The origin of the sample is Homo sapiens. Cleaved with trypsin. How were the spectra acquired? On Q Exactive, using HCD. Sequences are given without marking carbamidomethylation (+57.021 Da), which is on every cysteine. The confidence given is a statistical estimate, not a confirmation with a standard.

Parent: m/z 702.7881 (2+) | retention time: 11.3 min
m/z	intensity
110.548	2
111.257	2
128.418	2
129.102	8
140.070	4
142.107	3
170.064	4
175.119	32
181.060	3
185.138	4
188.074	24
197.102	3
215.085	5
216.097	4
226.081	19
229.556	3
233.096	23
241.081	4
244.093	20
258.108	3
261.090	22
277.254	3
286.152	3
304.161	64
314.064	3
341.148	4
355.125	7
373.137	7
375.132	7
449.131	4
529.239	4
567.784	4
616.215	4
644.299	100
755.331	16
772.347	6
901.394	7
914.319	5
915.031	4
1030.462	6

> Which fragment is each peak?
175.119	y1 +R
304.161	y2 +E
644.299	y5 +PQD
772.347	y6 +Q
901.394	y7 +E
1030.462	y8 +E
261.090	b2 +ME
375.132	b3 +N
286.152	y2-H2O
529.239	y4-H2O
755.331	y6-NH3
233.096	a2
216.097	int. EN-CO
226.081	int. EN-H2O
244.093	int. EN
258.108	int. EQ
355.125	int. ENE-H2O
373.137	int. ENE

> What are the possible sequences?
MENEEQPQDER
Assignment confidence: 99%